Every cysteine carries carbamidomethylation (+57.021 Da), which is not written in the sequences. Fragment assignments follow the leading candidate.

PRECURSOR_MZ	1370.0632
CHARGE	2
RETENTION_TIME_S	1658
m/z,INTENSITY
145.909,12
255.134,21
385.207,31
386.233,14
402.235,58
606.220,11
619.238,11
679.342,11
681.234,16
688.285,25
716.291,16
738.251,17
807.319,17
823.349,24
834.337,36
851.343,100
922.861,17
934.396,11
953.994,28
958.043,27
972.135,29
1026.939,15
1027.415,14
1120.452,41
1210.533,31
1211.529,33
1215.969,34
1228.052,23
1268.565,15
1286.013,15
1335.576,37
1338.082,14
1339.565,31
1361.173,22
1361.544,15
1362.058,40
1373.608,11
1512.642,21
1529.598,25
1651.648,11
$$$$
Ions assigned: 851.343 [b8], 402.235 [y4], 1211.529 [b11 isotope], 385.207 [y4-NH3], 1210.533 [b11], 688.285 [b7], 1529.598 [y13], 823.349 [a8], 1361.544 [p-NH3++], 679.342 [y6]
Rank 1: GIDSEDAYPYVGQDENCM[Oxidation]YNPTGK - 60%; something else - 40%
Measured neutral mass: 2738.112 Da

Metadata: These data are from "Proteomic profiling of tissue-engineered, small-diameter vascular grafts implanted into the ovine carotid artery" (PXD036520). Taxonomy: Ovis aries. Proteins were cut into peptides with trypsin. MS instrument: timsTOF Pro.